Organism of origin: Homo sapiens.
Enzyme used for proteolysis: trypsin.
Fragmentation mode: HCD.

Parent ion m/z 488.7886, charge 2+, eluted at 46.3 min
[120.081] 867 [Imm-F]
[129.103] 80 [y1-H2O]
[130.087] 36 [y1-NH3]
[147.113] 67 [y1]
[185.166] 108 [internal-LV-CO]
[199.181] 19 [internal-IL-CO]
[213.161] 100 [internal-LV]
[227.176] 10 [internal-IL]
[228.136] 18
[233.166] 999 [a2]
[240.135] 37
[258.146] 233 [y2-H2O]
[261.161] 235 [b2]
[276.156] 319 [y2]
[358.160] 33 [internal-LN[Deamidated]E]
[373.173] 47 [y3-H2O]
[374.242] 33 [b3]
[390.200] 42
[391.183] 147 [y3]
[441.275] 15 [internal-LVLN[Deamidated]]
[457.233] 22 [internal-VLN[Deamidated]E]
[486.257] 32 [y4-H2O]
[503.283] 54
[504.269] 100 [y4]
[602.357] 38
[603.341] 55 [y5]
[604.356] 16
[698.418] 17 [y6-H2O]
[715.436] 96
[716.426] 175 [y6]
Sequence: FILVLN[Deamidated]EK
Reliability: 99%
Modified residues: deamidation on N6; Chemical formula: C47H77N9O13; Theoretical neutral mass: 975.5641 Da; Precursor mass error: -1.5 ppm; Source protein: DNA repair protein XRCC4 (XRCC4, Q13426); Position in protein: 180-187; Residues whose order the peaks leave open: F1-I2